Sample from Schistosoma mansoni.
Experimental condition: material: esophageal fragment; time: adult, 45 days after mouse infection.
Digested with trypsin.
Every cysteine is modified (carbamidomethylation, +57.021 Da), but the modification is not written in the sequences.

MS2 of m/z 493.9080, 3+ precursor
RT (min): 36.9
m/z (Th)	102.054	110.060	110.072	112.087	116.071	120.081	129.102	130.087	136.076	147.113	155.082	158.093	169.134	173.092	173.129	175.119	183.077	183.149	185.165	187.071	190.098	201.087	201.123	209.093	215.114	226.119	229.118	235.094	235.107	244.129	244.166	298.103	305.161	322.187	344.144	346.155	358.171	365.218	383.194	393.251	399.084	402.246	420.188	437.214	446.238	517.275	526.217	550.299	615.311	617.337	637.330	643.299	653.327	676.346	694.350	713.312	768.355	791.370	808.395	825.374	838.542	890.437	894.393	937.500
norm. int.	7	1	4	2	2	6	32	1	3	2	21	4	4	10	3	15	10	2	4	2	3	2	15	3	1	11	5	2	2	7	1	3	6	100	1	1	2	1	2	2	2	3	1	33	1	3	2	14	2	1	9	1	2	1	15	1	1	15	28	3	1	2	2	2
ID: EADLDKNGSIDFR
Confidence: 99%
PTMs: none
Calculated mass: 1478.7001 Da
Bond coverage: 8 of 12
Organism: Schistosoma mansoni
Peak annotations:
175.119: y1
322.187: y2
437.214: y3
550.299: y4
637.330: y5
694.350: y6
808.395: y7
201.087: b2
158.093: y1-NH3
305.161: y2-NH3
420.188: y3-NH3
676.346: y6-H2O
791.370: y7-NH3
183.077: b2-H2O
298.103: b3-H2O
526.217: b5-H2O
768.355: b7-H2O
825.374: b8-H2O
102.054: a1
173.092: a2
173.129: internal SI-CO
187.071: internal AD
201.123: internal SI
229.118: internal DL
244.129: internal DK
344.144: internal DLD
358.171: internal DKN
112.087: R-NH3 immonium
120.081: F immonium